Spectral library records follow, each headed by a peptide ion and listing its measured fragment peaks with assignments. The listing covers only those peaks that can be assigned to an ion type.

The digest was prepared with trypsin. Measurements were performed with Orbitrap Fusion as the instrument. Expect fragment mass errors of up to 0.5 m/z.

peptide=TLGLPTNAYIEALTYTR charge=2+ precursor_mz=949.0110
187.1=0.123[a_2] 215.1=0.250[b_2] 272.1=1.000[b_3] 357.2=0.442[a_4]
367.2=0.105[b_4-H2O] 439.2=0.093[y_3] 464.3=0.111[b_5-H2O] 540.3=0.119[y_4]
724.2=0.154[y_6] 756.8=0.467[y_13^2] 853.4=0.237[y_7] 854.4=0.092[y_7 M+1]
966.5=0.260[y_8] 967.5=0.095[y_8 M+1] 1129.5=0.215[y_9] 1130.5=0.124[y_9 M+1]
1200.6=0.119[y_10] 1216.6=0.100[a_12] 1314.7=0.182[y_11] 1512.7=0.519[y_13]
1513.8=0.610[y_13 M+1]
Assignment confidence: confident

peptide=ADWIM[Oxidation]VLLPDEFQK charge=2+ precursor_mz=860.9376
159.0=1.000[imm W] 373.1=0.740[b_3] 422.1=0.532[y_3] 551.2=0.417[y_4]
763.2=0.758[y_6] 852.1=0.619[parent-H2O^2] 876.4=0.706[y_7] 958.4=0.610[b_8]
989.5=0.620[y_8] 1088.5=0.488[y_9] 1235.4=0.388[y_10]
Assignment confidence: confident

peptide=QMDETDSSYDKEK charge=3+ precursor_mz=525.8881
129.1=0.757[y_1-H2O] 136.0=0.476[imm Y] 428.6=0.796[y_7^2] 486.2=0.478[y_8^2 or b_4-H2O]
504.1=0.406[b_4] 519.9=0.438[parent-H2O^3] 536.7=1.000[y_9^2] 659.2=0.735[y_11^2]
682.3=0.495[y_5] 724.3=0.564[y_12^2] 769.3=0.528[y_6] 856.3=0.484[y_7]
Assignment confidence: confident

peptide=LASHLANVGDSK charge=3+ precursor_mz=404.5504
129.1=0.709[y_1-H2O] 147.1=0.493[y_1] 157.0=0.735[a_2] 175.0=0.288[y_3^2]
216.1=0.225[y_2-H2O] 234.1=1.000[y_2] 388.2=0.233[y_4-H2O] 409.2=0.286[b_4]
470.7=0.367[y_9^2] 514.2=0.246[y_10^2] 690.3=0.522[y_7] 707.3=0.278[b_7]
803.3=0.365[y_8]
Assignment confidence: confident